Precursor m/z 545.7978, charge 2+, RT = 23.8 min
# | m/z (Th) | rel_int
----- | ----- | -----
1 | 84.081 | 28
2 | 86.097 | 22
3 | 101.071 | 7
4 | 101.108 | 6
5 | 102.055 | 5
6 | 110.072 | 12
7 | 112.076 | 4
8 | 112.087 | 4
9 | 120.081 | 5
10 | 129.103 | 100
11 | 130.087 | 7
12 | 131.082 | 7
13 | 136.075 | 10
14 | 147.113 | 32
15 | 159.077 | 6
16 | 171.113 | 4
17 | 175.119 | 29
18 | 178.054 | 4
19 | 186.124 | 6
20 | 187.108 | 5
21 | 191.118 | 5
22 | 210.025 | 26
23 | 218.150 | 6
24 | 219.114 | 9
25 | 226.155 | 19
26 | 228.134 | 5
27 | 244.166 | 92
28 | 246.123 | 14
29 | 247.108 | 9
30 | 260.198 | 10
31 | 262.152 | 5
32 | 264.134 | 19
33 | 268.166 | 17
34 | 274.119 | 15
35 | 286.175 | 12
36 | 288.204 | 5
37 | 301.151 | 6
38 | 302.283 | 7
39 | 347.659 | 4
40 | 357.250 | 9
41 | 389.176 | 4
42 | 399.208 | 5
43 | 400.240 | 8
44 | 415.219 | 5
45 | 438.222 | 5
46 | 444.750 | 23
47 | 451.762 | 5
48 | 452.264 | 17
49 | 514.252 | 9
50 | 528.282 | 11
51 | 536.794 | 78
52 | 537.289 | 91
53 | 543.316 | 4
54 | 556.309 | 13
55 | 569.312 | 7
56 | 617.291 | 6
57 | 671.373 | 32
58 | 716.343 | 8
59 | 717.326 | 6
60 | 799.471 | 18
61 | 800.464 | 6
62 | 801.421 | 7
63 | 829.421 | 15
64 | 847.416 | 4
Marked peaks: imm K-17 = 84.081; imm L/I = 86.097; a1 = 101.071; imm K = 101.108; imm E = 102.055; y1-18 = 129.103; y1-17 = 130.087; imm Y = 136.075; y1 = 147.113; internal KG = 186.124; y2-18 = 226.155; y2 = 244.166; a2 = 264.134; b2-18 = 274.119; y3 = 357.250; y8^2+ = 400.240; b8-18^2+ = 415.219; prec-18^2+ = 536.794; prec-17^2+ = 537.289; y5 = 543.316; y7 = 671.373; b7-18 = 716.343; b7-17 = 717.326; y8 = 799.471; b8-18 = 829.421
Assignment: QYKGAGELPK (99%)
Theoretical neutral mass: 1089.5819 Da
Explained intensity: 65%
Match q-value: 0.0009
Neutral mass: 1089.581 Da

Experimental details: Protease for the digest: trypsin. Fragmentation: HCD; instrument: Q Exactive HF-X.